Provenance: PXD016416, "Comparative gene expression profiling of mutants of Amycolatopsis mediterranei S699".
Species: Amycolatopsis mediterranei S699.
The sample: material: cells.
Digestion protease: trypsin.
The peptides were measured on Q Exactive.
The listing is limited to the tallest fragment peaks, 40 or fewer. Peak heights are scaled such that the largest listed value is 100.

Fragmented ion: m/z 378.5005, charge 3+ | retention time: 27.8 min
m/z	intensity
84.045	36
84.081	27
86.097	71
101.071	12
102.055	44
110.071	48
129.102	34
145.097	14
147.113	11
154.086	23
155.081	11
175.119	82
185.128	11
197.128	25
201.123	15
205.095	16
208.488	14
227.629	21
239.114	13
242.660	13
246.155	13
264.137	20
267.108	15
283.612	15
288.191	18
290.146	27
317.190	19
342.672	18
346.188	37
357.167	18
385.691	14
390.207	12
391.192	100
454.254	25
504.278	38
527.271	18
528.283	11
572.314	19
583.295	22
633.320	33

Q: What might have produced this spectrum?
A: M[+15.9949]DTHEITDR (near certain, 99%)

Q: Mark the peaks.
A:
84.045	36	E-H2O immonium
84.081	27	unassigned
86.097	71	L/I immonium
101.071	12	unassigned
102.055	44	E immonium
110.071	48	H immonium
129.102	34	unassigned
145.097	14	unassigned
147.113	11	unassigned
154.086	23	unassigned
155.081	11	unassigned
175.119	82	y1
185.128	11	unassigned
197.128	25	unassigned
201.123	15	unassigned
205.095	16	unassigned
208.488	14	unassigned
227.629	21	unassigned
239.114	13	unassigned
242.660	13	unassigned
246.155	13	unassigned
264.137	20	unassigned
267.108	15	unassigned
283.612	15	unassigned
288.191	18	unassigned
290.146	27	y2
317.190	19	unassigned
342.672	18	unassigned
346.188	37	unassigned
357.167	18	p-CH4SO^3+
385.691	14	y6^2+
390.207	12	unassigned
391.192	100	y3
454.254	25	unassigned
504.278	38	y4
527.271	18	unassigned
528.283	11	unassigned
572.314	19	unassigned
583.295	22	unassigned
633.320	33	y5

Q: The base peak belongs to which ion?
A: The signal at m/z 391.192 is annotated y3: the last 3 residues (TDR), charge 1+.

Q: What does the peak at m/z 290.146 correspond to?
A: You are looking at y2 at m/z 290.146, which corresponds to the last 2 residues (DR), charge 1+.

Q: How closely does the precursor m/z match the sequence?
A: -2.0 ppm, based on a calculated m/z of 378.5012.